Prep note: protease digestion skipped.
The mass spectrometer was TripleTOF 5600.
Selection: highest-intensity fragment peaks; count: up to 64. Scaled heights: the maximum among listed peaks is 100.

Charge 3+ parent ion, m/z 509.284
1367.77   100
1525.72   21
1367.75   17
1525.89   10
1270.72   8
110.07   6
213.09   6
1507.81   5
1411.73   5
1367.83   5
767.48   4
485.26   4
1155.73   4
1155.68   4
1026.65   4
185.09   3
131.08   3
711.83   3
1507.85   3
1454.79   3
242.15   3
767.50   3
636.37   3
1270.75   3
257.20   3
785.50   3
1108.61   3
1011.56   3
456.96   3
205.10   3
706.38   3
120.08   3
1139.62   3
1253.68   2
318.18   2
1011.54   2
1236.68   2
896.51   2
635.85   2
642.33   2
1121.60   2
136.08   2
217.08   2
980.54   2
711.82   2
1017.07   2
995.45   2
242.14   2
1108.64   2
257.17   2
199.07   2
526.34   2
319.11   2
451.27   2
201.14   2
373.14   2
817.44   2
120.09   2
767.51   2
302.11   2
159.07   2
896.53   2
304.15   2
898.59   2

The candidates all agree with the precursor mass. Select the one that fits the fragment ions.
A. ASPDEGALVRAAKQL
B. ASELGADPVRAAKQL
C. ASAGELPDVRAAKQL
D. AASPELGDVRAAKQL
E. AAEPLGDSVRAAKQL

Option A.

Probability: 0.99
Peak annotations:
131.08 a2
185.09 int. SP
213.09 int. PD
635.85 y12 2+
785.50 y7
898.59 y8
1026.65 y10
1155.68 y11
1253.68 y12-NH3
1270.72 y12
1367.77 y13
1454.79 y14